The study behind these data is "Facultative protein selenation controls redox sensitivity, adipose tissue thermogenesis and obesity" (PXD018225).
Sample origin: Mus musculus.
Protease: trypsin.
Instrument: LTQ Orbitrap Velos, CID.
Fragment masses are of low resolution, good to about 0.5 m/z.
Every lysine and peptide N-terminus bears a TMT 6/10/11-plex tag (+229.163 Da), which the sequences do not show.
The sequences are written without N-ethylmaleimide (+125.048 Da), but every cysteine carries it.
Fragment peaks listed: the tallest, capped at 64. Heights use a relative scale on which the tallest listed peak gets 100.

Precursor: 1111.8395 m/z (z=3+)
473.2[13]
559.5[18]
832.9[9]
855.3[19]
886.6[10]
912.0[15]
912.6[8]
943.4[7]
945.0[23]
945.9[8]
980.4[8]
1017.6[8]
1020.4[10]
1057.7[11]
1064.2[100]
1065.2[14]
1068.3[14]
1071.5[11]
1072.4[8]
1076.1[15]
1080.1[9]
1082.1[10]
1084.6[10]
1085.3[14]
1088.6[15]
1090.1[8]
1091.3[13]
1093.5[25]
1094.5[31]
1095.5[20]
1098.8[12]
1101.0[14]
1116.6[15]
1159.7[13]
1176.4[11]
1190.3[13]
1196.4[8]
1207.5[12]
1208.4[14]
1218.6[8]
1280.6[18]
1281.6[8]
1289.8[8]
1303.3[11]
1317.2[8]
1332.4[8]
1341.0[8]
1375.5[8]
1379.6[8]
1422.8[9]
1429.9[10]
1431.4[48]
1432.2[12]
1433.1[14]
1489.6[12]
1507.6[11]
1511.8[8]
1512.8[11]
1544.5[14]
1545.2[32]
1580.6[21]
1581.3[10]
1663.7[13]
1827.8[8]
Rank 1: TLDPDDMVYCGVYDNALDNDNYNLAR
Estimated probability: 90%
Modified residues: only the fixed ones; Elemental formula: C140[13C]4H214N35[15N]O51S2; Cleavages seen: 9 of 25; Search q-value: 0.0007; Organism: Mus musculus; Observed mass: 3332.497 Da; Order not shown by the fragments: T1-D3, P4-D6, Y9-V12, Y13-A16, D18-Y22, N23-A25
Fragment assignments: y4+ 473.2 | b3+ 559.5 | b6+ 886.6 | b7+ 1017.6 | b16++ 1064.2 | a8+ 1088.6 | y9+ 1094.5 | y9+ M+1 1095.5 | b8+ 1116.6 | y10+ 1207.5 | y12-NH3+ 1375.5 | b22++ 1431.4 | y13+ or b10+ 1507.6 | b25++ 1580.6 | b12+ 1663.7